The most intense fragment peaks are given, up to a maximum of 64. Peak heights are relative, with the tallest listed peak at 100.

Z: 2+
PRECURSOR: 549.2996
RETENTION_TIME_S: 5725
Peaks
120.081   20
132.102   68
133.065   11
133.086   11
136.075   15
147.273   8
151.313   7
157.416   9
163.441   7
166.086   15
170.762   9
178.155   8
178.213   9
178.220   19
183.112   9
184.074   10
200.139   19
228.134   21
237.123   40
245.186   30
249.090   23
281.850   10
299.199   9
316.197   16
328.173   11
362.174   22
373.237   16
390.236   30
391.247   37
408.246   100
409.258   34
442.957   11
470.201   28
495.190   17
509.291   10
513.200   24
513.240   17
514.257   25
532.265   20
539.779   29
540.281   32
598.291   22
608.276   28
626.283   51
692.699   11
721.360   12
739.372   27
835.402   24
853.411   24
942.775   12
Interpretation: TYTM(ox)ILNLL (0.99)
Mass error: +0.7 ppm; Intensity explained: 37%; Backbone bonds with an ion: 5 of 8; Measured neutral mass: 1096.585 Da; Residues the ladder does not order: T1-M4
Peak labels: {"132.10": "y1", "136.08": "Imm-Y", "237.12": "a2", "245.19": "y2", "362.17": "TM(ox)I internal", "495.19": "b4-18", "513.20": "b4", "598.29": "a5", "608.28": "b5-18", "626.28": "b5", "721.36": "b6-18", "739.37": "b6", "835.40": "b7-18", "853.41": "b7"}

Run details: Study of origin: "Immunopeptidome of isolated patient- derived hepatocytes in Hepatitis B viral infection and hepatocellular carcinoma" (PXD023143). The sample was taken from Homo sapiens. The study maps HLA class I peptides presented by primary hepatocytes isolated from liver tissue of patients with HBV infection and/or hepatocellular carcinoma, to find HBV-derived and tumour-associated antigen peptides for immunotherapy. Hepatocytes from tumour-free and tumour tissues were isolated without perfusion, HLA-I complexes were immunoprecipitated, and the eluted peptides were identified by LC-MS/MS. Experimental condition: extract: HLA-I bound peptides (immunoprecipitation). These are peptides measured without any protease digest. MS2 spectra: HCD, acquired on Orbitrap Fusion Lumos.